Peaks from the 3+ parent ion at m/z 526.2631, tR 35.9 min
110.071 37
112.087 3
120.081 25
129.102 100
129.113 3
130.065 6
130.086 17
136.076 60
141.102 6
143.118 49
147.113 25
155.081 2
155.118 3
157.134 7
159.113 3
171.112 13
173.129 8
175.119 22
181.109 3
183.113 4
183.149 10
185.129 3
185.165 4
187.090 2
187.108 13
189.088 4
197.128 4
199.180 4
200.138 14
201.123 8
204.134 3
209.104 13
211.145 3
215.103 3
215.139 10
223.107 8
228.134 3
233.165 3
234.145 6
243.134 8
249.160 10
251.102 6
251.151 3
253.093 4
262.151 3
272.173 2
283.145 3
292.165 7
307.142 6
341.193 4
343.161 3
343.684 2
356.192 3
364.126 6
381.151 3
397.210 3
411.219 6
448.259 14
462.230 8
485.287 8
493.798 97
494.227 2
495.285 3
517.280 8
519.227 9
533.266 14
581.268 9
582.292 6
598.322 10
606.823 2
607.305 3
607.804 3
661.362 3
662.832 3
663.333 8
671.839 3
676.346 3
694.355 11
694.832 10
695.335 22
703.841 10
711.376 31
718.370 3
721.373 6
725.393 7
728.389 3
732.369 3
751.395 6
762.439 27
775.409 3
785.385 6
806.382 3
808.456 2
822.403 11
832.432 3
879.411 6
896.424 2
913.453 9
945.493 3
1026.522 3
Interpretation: AVQDHIQLQM(+15.99)YSK
Certainty: 99%
Modifications: oxidation on M10
Precursor error: -2.6 ppm
Intensity explained: 39%
Bond coverage: 9 of 12
Protein's organism: Nasonia vitripennis
Fragment annotation: 110.071 imm. H; 129.102 y1-H2O; 130.086 y1-NH3; 136.076 imm. Y; 143.118 a2; 147.113 y1; 171.112 b2; 234.145 y2; 343.161 int VQD; 381.151 int QDH; 397.210 y3; 517.280 b9 2+; 582.292 y9 2+; 671.839 y11-CH4SO 2+; 694.832 y11-H2O 2+; 695.335 y11-NH3 2+; 703.841 y11 2+; 785.385 y6; 896.424 y7-NH3; 913.453 y7; 1026.522 y8

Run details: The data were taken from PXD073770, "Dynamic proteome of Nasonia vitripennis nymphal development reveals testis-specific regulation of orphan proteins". Taxon: Nasonia vitripennis. Digestion was done with trypsin. For these measurements the instrument was Q Exactive HF.